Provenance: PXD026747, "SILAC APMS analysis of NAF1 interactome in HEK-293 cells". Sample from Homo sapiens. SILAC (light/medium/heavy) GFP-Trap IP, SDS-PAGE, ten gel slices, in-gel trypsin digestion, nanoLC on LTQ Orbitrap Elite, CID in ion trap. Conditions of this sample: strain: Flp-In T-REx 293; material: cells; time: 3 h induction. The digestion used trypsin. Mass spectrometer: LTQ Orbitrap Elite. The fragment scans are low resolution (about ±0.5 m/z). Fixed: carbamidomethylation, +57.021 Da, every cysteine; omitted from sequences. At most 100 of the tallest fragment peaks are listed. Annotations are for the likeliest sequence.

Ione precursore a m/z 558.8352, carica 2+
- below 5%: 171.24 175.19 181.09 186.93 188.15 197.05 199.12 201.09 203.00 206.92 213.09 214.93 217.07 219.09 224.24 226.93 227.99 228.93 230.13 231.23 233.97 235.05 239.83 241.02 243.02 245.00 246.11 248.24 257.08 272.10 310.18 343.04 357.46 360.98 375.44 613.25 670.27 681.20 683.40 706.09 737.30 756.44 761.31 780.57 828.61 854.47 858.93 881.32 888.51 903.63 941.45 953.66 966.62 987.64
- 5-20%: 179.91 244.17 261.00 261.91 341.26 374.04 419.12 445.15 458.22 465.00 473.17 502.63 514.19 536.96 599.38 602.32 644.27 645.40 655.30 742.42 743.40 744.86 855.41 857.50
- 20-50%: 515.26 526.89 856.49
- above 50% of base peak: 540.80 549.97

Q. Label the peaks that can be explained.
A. 515.26 = y5, 644.27 = y6, 743.40 = y7, 856.49 = y8, 261.00 = b2, 374.04 = b3, 473.17 = b4, 602.32 = b5, 681.20 = b6-H2O, 445.15 = a4, 549.97 = precursor-H2O²⁺, 645.40 = y6 M+1, 857.50 = y8 M+1

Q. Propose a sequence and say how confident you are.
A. IM(ox)LVEPPVAK(+4)
Chance of being right: 99%

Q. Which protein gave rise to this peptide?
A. Protein SON (SON, P18583), residues 289 to 298.